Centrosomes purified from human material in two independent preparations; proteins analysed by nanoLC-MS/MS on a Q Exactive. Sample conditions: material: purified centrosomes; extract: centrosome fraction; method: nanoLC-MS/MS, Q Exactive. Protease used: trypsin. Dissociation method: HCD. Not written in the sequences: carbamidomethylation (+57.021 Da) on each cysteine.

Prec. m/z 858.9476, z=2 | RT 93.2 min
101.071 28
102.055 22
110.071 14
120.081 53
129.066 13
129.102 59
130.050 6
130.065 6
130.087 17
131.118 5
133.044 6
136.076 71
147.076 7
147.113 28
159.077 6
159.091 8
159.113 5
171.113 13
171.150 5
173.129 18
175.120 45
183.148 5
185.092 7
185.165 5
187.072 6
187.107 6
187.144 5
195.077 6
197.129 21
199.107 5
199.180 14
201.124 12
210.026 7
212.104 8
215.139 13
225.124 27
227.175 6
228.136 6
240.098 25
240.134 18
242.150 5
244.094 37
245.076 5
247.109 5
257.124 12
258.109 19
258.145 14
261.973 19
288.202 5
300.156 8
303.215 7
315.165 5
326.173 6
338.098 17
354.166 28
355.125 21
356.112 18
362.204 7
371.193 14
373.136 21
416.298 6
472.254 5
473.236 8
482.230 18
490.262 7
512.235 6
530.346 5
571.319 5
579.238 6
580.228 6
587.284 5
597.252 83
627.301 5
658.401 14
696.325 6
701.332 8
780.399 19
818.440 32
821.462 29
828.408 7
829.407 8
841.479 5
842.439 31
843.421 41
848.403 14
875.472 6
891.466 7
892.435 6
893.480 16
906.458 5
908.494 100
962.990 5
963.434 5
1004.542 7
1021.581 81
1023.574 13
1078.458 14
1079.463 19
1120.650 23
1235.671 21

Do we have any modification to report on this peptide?
Yes, this peptide has cyclisation to pyroglutamate on the N-terminus.

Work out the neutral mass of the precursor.
1715.881 Da = 2 × (m/z − 1.00728).

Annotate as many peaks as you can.
- y1 +K, 147.113
- y2 +R, 303.215
- y3 +L, 416.298
- y4 +N, 530.346
- y5 +Q, 658.401
- y6 +Y, 821.462
- y7 +S, 908.494
- y8 +L, 1021.581
- y9 +V, 1120.650
- y10 +D, 1235.671
- b2 +(pyro)-QL, 225.124
- b3 +E, 354.166
- b4 +Q, 482.230
- b5 +D, 597.252
- b6 +V, 696.325
- y1-18, 129.102
- y1-17, 130.087
- y7-17, 891.466
- b5-18, 579.238
- b5-17, 580.228
- a2, 197.129
- a3, 326.173
- internal EQD-18, 355.125
- internal LEQ, 371.193
- internal EQD, 373.136
- immonium Q, 101.071
- immonium E, 102.055
- immonium Y, 136.076

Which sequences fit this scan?
(pyro)-QLEQDVLSYQNLRK
Chance of being right: 0.99
Alternative assignments: none close
Probable second peptide in the scan: IGSLGLGTGEDDDYVDDFNSTSHR, charge 3, m/z 857.38; its peaks: b2 171.113, y1 175.120, b3 258.145, y6 701.332, y7 848.403, y8 963.434, y9 1078.458